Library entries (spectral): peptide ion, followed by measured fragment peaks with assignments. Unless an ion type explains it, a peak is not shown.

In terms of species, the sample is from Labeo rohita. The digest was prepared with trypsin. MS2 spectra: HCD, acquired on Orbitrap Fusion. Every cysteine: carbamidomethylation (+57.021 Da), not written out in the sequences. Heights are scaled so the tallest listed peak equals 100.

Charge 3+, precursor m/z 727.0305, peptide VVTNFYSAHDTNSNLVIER
110.070 19 immonium H
120.079 27 immonium F
136.074 7 immonium Y
159.074 5 internal SA
171.147 100 a2
175.117 27 y1
199.142 43 b2
201.121 7 internal VT
216.096 60 internal TN
234.121 6 internal NF-CO
253.090 4 internal HD
262.114 6 internal NF
304.161 9 y2
315.163 14 internal VTN
363.163 17 internal TNF
417.240 13 y3
462.227 5 internal VTNF
516.308 18 y4
629.398 5 y5
649.320 18 y11 2+
684.845 9 y12 2+
719.831 6 y13-NH3 2+
743.435 11 y6
809.891 20 y14 2+
830.464 6 y7
883.419 16 y15 2+
883.923 24 y15 2+ 13C
931.939 8 y16-NH3 2+
940.442 13 y16 2+
940.944 17 y16 2+ 13C
944.503 10 y8
982.445 17 y17-NH3 2+
990.963 50 y17 2+
991.472 82 y17 2+ 13C
1040.503 8 y18 2+
1045.550 19 y9
1160.578 34 y10
1297.642 24 y11
1368.686 7 y12
1455.714 7 y13
ID confidence: firm, 99%

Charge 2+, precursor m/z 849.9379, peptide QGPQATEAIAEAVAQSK
101.070 12 a1
129.101 22 y1-H2O
147.112 17 y1
186.086 7 b2
201.085 8 internal EA
226.117 31 internal PQ
234.144 20 y2
283.138 41 b3
297.154 8 internal PQA
354.174 8 internal GPQA
362.201 18 y3
393.184 12 b4-H2O
394.170 54 b4-NH3
433.238 50 y4
465.206 48 b5-NH3
482.233 9 b5
532.307 15 y5
565.271 9 b6-H2O
566.253 17 b6-NH3
603.343 22 y6
695.297 9 b7-NH3
732.380 18 y7
748.875 7 y15-NH3 2+
757.387 36 y15 2+
766.331 17 b8-NH3
783.356 10 b8
803.419 50 y8
840.921 100 p-H2O 2+
878.419 10 b9-H2O
896.443 10 b9
916.503 34 y9
949.466 7 b10-H2O
950.452 8 b10-NH3
987.539 38 y10
1116.578 34 y11
1149.537 10 b12-H2O
1217.623 72 y12
1248.603 9 b13-H2O
1288.659 37 y13
1320.654 7 b14-NH3
ID confidence: firm, 99%

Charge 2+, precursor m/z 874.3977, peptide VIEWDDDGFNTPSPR
120.080 18 immonium F
159.090 35 immonium W
175.117 21 y1
185.163 100 a2
213.158 66 b2
272.171 16 y2
342.200 35 b3
456.252 61 y4
990.445 31 y9
1105.463 35 y10
1220.499 70 y11
1406.588 55 y12
1535.618 38 y13
ID confidence: firm, 99%